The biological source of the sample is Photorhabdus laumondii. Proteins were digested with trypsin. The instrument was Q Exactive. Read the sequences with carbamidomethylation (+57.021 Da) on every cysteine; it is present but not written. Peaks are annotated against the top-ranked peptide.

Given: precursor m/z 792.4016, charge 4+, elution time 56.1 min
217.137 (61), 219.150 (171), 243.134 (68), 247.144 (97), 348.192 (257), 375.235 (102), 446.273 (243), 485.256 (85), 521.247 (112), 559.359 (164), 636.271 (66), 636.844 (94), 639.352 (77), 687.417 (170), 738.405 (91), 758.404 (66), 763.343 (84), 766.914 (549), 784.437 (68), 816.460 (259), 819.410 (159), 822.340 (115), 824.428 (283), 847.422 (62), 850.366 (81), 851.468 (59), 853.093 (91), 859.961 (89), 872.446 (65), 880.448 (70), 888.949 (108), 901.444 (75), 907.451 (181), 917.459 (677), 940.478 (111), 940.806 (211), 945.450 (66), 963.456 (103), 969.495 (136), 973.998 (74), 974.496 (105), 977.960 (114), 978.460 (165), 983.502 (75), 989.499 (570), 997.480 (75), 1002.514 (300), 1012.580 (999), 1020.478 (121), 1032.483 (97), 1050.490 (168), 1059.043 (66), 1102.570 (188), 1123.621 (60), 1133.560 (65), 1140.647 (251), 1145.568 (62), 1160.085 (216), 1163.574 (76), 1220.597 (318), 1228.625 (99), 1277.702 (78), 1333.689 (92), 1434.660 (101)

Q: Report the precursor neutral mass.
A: First m/z − 1.00728, then × 4: 3165.577 Da.

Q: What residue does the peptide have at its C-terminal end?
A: Arginine, R.

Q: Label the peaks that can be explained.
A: y3 +SLR (375.235), y4 +A (446.273), y5 +L (559.359), y6 +Q (687.417), y7 +E (816.460), y9 +PV (1012.580), y10 +Q (1140.647), y11 +H (1277.702), y11++ (639.352), y13++ +PT (738.405), y14++ +G (766.914), y15++ +D (824.428), y16++ +E (888.949), y17++ +G (917.459), y18++ +L (973.998), y19++ +G (1002.514), y21++ +SI (1102.570), y22++ +D (1160.085), y23++ +H (1228.625), y23+++ (819.410), y24+++ +T (853.093), y25+++ +Y (907.451), y26+++ +V (940.478), y27+++ +F (989.499), b3 +SIF (348.192), b8 (963.456), b9 +S (1050.490), b10 +I (1163.574), b11 +G (1220.597), b12 +L (1333.689), b18++ (945.450), y10-NH3 (1123.621), y14-NH3++ (758.404), b9-H2O (1032.483), b10-H2O (1145.568), int. FV-CO (219.150), int. FV (247.144), y26+++ isotope (940.806), y18++ isotope (974.496)

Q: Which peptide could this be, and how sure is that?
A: SIFVYTHDSIGLGEDGPTHQPVEQLASLR 99%

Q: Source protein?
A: Transketolase (tkt, A0A6L9JJE9), residues 455 to 483.

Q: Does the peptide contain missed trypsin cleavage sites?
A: No.